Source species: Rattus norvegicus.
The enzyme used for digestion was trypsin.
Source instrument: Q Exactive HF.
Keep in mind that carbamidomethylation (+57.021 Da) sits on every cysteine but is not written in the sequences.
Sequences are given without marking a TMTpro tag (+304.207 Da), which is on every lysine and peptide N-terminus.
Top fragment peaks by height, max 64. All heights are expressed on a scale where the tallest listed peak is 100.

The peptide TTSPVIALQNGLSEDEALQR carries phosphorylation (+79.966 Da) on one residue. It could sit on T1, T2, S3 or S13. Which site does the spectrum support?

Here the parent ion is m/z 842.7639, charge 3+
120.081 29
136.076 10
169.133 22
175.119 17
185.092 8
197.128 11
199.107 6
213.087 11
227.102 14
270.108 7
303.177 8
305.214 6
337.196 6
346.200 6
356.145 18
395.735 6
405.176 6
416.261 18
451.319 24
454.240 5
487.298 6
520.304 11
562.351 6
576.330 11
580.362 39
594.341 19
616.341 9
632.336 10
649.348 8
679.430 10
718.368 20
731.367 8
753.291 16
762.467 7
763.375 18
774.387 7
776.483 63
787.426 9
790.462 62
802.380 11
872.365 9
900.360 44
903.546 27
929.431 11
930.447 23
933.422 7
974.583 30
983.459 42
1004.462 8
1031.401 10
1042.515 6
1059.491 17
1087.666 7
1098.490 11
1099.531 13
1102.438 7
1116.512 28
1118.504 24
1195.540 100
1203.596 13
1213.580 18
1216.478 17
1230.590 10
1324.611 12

Ion evidence (b5 at 790.462, b6 at 903.546 and b7 at 974.583) fits S13, not S3. The evidence from b5 at 790.462, b6 at 903.546 and b7 at 974.583 fits S13 and not T2. The fragment evidence, b5 at 790.462, b6 at 903.546 and b7 at 974.583, agrees with S13 but not with T1. The modification is placed on S13, which gives TTSPVIALQNGLS(ph)EDEALQR.

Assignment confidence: firm
Fragment annotation: 175.119 is y1; 303.177 is y2; 416.261 is y3; 487.298 is y4; 616.341 is y5; 731.367 is y6; 594.341 is b3; 790.462 is b5; 903.546 is b6; 974.583 is b7; 1087.666 is b8; 929.431 is y8-H3PO4; 1042.515 is y9-H3PO4; 1099.531 is y10-H3PO4; 1213.580 is y11-H3PO4; 576.330 is b3-H2O; 762.467 is a5; 305.214 is intact tag